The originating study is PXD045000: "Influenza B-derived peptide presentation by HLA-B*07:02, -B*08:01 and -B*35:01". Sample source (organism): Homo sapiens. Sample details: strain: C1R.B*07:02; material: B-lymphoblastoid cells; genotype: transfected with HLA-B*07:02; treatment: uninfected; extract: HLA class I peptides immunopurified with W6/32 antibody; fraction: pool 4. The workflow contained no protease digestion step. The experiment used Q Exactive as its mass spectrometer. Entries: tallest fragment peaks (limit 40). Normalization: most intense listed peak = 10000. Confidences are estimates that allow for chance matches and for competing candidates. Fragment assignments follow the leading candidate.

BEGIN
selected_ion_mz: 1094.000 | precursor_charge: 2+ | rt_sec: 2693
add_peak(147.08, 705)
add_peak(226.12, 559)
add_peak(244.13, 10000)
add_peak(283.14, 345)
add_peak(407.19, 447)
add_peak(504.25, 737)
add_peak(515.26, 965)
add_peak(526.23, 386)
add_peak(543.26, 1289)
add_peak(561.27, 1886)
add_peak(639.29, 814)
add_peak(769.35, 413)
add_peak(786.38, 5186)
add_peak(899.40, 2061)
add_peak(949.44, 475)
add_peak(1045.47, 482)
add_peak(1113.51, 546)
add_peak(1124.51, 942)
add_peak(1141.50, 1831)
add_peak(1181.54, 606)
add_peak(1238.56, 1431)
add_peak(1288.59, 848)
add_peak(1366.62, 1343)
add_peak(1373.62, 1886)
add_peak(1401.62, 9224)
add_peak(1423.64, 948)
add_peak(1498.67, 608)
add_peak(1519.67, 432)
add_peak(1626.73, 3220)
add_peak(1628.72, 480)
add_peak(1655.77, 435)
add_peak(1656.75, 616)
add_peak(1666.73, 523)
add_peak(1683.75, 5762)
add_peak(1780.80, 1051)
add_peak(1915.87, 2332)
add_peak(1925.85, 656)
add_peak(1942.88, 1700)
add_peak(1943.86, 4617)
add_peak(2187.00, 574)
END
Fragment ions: 147.08 (y1); 244.13 (y2); 407.19 (y3); 504.25 (y4); 561.27 (y5); 786.38 (y7); 949.44 (y8); 1288.59 (y12); 639.29 (b6); 899.40 (b8); 1124.51 (b10); 1181.54 (b11); 1238.56 (b12); 1401.62 (b13); 1498.67 (b14); 1626.73 (b15); 1683.75 (b16); 1780.80 (b17); 1943.86 (b18); 226.12 (y2-H2O); 769.35 (y7-NH3); 1666.73 (b16-NH3); 1925.85 (b18-H2O); 1373.62 (a13); 1655.77 (a16); 1915.87 (a18); 2187.00 (precursor); 283.14 (internal-PQG); 543.26 (internal-PYPQG)
Ranking:
#1 YPHGPSPYPQGGYPQGPYPQ (confidence 0.99)
Modified residues: none
Elemental formula: C103H135N25O29
Theoretical neutral mass: 2185.9858 Da
Bonds covered: 12 of 19
Protein: Protein lifeguard 1 (GRINA, Q7Z429)
Position in protein: 57-76
Residues the ladder does not order: Y1-S6, P7-Y8, P9-Q10